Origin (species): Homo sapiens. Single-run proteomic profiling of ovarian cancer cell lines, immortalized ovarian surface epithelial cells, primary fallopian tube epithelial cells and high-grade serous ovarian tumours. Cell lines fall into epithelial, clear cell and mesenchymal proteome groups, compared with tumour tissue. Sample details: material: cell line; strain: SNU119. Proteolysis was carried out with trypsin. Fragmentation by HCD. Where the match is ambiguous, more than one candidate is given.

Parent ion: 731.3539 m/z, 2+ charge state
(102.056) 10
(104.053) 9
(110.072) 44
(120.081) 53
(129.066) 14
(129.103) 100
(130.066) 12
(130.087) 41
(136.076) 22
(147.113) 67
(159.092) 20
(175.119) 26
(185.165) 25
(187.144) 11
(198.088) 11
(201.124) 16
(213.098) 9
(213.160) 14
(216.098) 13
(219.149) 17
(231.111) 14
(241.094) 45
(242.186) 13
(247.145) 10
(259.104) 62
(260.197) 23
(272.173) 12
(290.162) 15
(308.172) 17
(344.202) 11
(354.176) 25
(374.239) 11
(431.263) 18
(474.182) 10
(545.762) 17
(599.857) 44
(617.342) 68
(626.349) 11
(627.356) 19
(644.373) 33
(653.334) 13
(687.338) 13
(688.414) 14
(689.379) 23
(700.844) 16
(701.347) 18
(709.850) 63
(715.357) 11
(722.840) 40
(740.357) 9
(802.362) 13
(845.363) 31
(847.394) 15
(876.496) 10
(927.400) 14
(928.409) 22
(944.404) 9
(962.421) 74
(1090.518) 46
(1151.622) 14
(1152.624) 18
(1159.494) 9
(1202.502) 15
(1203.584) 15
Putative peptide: (carb)-GGTLKDDDWGNIK
P(correct): 99%
Calculated monoisotopic mass: 1460.6896 Da; Explained intensity: 50%; Bonds covered: 9 of 12; Observed mass: 1460.693 Da; Residues the ladder does not order: G1-T3
Assigned peaks: 129.103 = y1-H2O | 130.087 = y1-NH3 | 147.113 = y1 | 159.092 = Imm-W | 231.111 = a3 | 241.094 = b3-H2O | 242.186 = y2-H2O | 259.104 = b3 | 260.197 = y2 | 354.176 = b4-H2O | 374.239 = y3 | 431.263 = y4 | 474.182 = internal KDDD | 545.762 = y9^2 | 617.342 = y5 | 722.840 = parent-NH3^2 | 845.363 = b8 | 847.394 = y7 | 944.404 = y8-H2O | 962.421 = y8 | 1090.518 = y9 | 1202.502 = b11